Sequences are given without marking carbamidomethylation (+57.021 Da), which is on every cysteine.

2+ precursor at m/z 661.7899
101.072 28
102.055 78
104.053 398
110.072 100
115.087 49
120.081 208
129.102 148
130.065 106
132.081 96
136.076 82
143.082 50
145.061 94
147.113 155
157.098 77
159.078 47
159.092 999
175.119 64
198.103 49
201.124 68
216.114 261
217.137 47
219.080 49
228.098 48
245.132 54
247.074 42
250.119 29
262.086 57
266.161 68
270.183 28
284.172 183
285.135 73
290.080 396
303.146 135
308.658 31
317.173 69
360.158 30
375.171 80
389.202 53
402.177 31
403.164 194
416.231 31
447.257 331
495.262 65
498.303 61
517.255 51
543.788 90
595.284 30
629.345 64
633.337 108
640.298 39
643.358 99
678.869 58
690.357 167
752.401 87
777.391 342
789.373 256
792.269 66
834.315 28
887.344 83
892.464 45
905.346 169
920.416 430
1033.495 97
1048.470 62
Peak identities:
m/z 920.416: y7
m/z 104.053: imm M
m/z 290.080: b2
m/z 789.373: y6
m/z 403.164: b3
m/z 284.172: y2
m/z 147.113: y1
m/z 129.102: y1-H2O
m/z 110.072: imm H
m/z 1033.495: y8
m/z 375.171: a3
m/z 266.161: y2-H2O
m/z 629.345: y5
m/z 498.303: y4
m/z 262.086: a2
m/z 517.255: y8^2
Possible sequences:
* [Carbamyl]-DMIMCMTIHK, very high, 99%
Modified residues: carbamylation on the N-terminus
Formula: C53H91N15O16S4
Precursor error: +0.1 ppm
Intensity explained: 35%
Bond coverage: 7 of 9
Source protein: Zinc finger protein 106 (ZNF106, Q9H2Y7)
Taxon: Homo sapiens
Order not shown by the fragments: D1-M2, T7-I8

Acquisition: Organism(s): Homo sapiens. Conditions of this sample: strain: U2OS; treatment: hydroxyurea; time: 2 h; extract: His10-SUMO-2 conjugate purification (denaturing). For digestion, trypsin was used. The method of fragmentation was HCD.